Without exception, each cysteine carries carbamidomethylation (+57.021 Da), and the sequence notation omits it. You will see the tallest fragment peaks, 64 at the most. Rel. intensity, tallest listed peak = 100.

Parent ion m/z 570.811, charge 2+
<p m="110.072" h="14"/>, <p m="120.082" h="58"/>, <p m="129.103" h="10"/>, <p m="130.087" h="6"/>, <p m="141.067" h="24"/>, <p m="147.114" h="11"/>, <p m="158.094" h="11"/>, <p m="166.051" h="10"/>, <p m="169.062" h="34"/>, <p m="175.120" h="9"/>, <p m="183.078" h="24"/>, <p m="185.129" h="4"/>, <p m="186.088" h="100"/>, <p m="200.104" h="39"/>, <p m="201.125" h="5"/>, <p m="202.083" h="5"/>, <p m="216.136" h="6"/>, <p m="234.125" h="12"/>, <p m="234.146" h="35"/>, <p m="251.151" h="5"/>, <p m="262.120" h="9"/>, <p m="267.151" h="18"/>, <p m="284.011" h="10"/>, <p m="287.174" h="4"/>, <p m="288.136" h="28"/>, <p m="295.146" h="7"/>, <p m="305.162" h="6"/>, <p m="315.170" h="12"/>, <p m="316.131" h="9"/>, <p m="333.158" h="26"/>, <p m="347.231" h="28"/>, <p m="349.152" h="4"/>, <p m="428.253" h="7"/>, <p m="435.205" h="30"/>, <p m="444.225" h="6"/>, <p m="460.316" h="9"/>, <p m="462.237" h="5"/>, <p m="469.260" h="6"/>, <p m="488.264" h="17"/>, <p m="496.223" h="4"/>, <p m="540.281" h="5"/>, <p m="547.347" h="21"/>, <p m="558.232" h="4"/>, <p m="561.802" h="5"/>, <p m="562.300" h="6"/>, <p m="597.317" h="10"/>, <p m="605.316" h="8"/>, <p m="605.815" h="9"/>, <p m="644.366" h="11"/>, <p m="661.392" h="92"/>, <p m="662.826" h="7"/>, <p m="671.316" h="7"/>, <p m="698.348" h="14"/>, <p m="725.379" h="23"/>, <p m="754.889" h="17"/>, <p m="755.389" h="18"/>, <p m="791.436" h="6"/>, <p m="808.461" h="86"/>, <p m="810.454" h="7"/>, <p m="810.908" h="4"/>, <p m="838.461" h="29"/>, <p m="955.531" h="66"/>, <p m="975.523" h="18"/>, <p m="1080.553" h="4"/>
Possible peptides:
* ANFFNSLLSK 0.99
Formula: C53H81N13O15 | Share of listed intensity explained: 64% | Backbone bonds with an ion: 8 of 9 | Taxon: Homo sapiens | Neutral mass: 1139.607 Da
Peak labels: imm F at 120.082; y1-H2O at 129.103; y1-NH3 at 130.087; y1 at 147.114; a2 at 158.094; b2-NH3 at 169.062; b2 at 186.088; int SL at 201.125; int NS at 202.083; y2-H2O at 216.136; int NF-CO at 234.125; y2 at 234.146; int NF at 262.120; int FF-CO at 267.151; int FF at 295.146; a3 at 305.162; int NSL at 315.170; b3-NH3 at 316.131; b3 at 333.158; y3 at 347.231; int FNS at 349.152; int NSLL at 428.253; y4 at 460.316; int FNSL at 462.237; y8-H2O(2+) at 469.260; int FFNS at 496.223; y5 at 547.347; precursor-H2O(2+) at 561.802; precursor-NH3(2+) at 562.300; y6-NH3 at 644.366; y6 at 661.392; y7-NH3 at 791.436; y7 at 808.461; y8 at 955.531

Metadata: Sample: Homo sapiens. Fragmentation: HCD.